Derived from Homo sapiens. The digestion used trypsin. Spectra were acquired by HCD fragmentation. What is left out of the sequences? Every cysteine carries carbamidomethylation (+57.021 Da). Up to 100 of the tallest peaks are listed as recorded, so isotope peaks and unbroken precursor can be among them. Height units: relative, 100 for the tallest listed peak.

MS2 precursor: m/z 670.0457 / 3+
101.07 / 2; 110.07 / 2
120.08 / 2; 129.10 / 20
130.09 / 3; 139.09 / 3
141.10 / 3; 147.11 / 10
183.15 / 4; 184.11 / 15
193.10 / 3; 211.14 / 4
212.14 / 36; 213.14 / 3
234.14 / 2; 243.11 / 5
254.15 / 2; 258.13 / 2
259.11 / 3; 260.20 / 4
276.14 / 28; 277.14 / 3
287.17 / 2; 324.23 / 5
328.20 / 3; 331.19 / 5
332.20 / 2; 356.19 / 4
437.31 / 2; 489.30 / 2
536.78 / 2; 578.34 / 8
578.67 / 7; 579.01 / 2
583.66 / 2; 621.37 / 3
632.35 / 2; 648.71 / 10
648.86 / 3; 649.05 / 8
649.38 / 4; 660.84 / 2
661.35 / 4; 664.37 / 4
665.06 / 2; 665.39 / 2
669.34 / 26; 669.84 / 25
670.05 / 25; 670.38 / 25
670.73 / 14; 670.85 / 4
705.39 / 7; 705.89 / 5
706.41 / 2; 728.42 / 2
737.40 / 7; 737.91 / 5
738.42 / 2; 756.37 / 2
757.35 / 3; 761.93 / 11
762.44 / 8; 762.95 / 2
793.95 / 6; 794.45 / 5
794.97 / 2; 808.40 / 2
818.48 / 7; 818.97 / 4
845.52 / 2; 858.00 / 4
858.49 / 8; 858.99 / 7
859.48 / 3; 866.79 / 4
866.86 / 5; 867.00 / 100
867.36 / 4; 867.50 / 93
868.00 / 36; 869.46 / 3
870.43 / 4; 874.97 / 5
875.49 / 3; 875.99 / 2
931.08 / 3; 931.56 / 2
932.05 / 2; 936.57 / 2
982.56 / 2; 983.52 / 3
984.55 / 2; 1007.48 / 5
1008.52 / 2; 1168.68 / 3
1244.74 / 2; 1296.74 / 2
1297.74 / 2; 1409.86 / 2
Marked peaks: 147.11 is y1 | 260.20 is y2 | 489.30 is y4 | 845.52 is y7 | 648.86 is y11 2+ | 705.39 is y12 2+ | 761.93 is y13 2+ | 818.48 is y14 2+ | 867.00 is y15 2+ | 578.34 is y15 3+ | 276.14 is b2 | 874.97 is b15 2+ | 129.10 is y1-H2O | 130.09 is y1-NH3 | 858.00 is y15-H2O 2+ | 858.49 is y15-NH3 2+ | 212.14 is b2-CH4SO | 258.13 is b2-H2O | 259.11 is b2-NH3 | 648.71 is precursor-CH4SO 3+ | 664.37 is precursor-NH3 3+ | 670.05 is precursor 3+ | 183.15 is internal PI-CO | 211.14 is internal PI | 324.23 is internal PIL | 437.31 is internal PILL | 101.07 is immonium Q | 110.07 is immonium H | 213.14 is b2-CH4SO iso1 | 277.14 is b2 iso1 | 578.67 is y15 3+ iso1 | 649.05 is precursor-CH4SO 3+ iso1 | 649.38 is precursor-CH4SO 3+ iso2 | 670.38 is precursor 3+ iso1 | 705.89 is y12 2+ iso1 | 762.44 is y13 2+ iso1 | 762.95 is y13 2+ iso2 | 818.97 is y14 2+ iso1 | 858.99 is y15-NH3 2+ iso1 | 859.48 is y15-NH3 2+ iso2 | 867.50 is y15 2+ iso1 | 868.00 is y15 2+ iso2
Best hit: M(+15.99)KPILLQGHERSITQIK, 0.99
Modifications: oxidation on M1
Formula: C88H154N26O25S
Intensity explained: 69%
Cleavages seen: 9 of 16
Protein: Eukaryotic translation initiation factor 3 subunit I (EIF3I, Q13347)
Observed mass: 2007.115 Da
Residues whose order the peaks leave open: M1-K2, Q7-E10, R11-I13, T14-Q15